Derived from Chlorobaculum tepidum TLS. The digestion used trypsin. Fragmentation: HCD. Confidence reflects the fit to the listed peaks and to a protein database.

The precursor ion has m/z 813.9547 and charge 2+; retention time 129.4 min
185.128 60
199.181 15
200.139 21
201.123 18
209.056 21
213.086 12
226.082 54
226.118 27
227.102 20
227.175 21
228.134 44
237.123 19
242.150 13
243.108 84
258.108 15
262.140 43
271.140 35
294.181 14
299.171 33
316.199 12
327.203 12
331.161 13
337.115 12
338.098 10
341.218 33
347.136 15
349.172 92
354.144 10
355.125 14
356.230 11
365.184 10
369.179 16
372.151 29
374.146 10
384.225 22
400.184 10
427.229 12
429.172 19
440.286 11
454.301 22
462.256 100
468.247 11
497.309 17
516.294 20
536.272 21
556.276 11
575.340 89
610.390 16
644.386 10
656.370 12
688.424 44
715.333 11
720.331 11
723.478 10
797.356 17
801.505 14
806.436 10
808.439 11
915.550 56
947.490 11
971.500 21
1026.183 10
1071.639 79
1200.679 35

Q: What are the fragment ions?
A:
185.13: b2+
199.18: internal II-CO
200.14: internal IN-CO
201.12: internal LS
227.18: internal II
228.13: internal IN
243.11: internal NQ
258.11: internal QE
262.14: y2+
271.14: internal GVN
299.17: b3+
327.20: internal VNI
331.16: y3-H2O+
341.22: internal NII
349.17: y3+
354.14: internal NQE-H2O
372.15: internal NQE
384.23: internal GVNI
400.18: internal EGVN
427.23: b4+
429.17: internal NQEG
440.29: internal VNII
454.30: internal NIII
462.26: y4+
556.28: b5+
575.34: y5+
688.42: y6+
801.51: y7+
915.55: y8+
1071.64: y10+
1200.68: y11+

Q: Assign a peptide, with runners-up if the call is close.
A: AINQEGVNIIILSDK [very high]